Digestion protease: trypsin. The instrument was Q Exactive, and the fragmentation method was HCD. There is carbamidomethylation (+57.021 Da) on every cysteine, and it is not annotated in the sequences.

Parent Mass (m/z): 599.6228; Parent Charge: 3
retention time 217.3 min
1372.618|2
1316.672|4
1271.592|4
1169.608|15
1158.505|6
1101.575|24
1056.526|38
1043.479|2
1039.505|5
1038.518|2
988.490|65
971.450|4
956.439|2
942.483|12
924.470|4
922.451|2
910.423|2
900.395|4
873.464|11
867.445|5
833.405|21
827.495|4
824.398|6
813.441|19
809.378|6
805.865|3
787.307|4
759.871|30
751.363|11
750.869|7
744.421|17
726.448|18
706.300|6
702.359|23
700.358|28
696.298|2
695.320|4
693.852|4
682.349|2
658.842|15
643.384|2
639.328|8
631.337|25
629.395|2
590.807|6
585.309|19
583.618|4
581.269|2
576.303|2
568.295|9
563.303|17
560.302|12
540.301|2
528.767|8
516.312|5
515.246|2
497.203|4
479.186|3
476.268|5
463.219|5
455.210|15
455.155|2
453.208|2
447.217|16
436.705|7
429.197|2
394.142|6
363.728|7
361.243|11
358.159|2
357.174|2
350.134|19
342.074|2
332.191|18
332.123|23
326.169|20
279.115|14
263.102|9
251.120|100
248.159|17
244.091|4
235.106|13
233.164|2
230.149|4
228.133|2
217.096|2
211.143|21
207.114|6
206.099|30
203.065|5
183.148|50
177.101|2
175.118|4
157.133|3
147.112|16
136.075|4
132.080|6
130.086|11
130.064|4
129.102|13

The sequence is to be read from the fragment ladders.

Precursor: m/z 599.6228; charge: 3+; neutral mass: 1795.847 Da.

y ions, from the C-terminus, starting at water plus a proton (19.018):
y1 147.112: +128.094 = K
y2 248.159: +101.047 = T
y3 361.243: +113.084 = L/I
y4 476.268: +115.025 = D
y5 563.303: +87.035 = S
y6 700.358: +137.055 = H
y7 813.441: +113.083 = L/I
y8 942.483: +129.042 = E
y9 1056.526: +114.043 = N
y10 1169.608: +113.082 = L/I
y11 1316.672: +147.064 = F
MH+ - last y ion: 480.18 = a gap of unknown composition

Series: b; read from: N-terminus; start: a proton (1.007):
b2 279.115: +278.108 = a gap that could be D + Y, or F + M
b3 394.142: +115.027 = D

Joining the ladders at b 394.142 and y 1316.672: 87.05 = S

These singly charged ions give only part of the sequence: [278.108]DSFLNELHSDLTK. Mass does not tell L from I, so L stands for either.

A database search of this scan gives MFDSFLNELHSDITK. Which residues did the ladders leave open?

278.108 Da is MF, whose residues add up to 278.109.
Total: 1795.845 Da calculated, 1795.847 Da from the precursor.

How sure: near certain, 99%
Ion assignments:
m/z 147.112: y1
m/z 248.159: y2
m/z 361.243: y3
m/z 476.268: y4
m/z 563.303: y5
m/z 700.358: y6
m/z 813.441: y7
m/z 942.483: y8
m/z 1056.526: y9
m/z 528.767: y9²⁺
m/z 1169.608: y10
m/z 585.309: y10²⁺
m/z 1316.672: y11
m/z 658.842: y11²⁺
m/z 702.359: y12²⁺
m/z 759.871: y13²⁺
m/z 833.405: y14²⁺
m/z 279.115: b2
m/z 394.142: b3
m/z 129.102: y1-H2O
m/z 130.086: y1-NH3
m/z 230.149: y2-H2O
m/z 682.349: y6-H2O
m/z 924.470: y8-H2O
m/z 1038.518: y9-H2O
m/z 1039.505: y9-NH3
m/z 576.303: y10-H2O²⁺
m/z 693.852: y12-NH3²⁺
m/z 750.869: y13-H2O²⁺
m/z 751.363: y13-NH3²⁺
m/z 824.398: y14-H2O²⁺
m/z 251.120: a2
m/z 203.065: int DS
m/z 207.114: int SF-CO
m/z 217.096: int SF-H2O
m/z 228.133: int LN
m/z 235.106: int SF
m/z 244.091: int NE
m/z 263.102: int FD
m/z 332.123: int FDS-H2O
m/z 350.134: int FDS
m/z 357.174: int LNE
m/z 453.208: int LHSD
m/z 463.219: int DSFL
m/z 497.203: int FDSF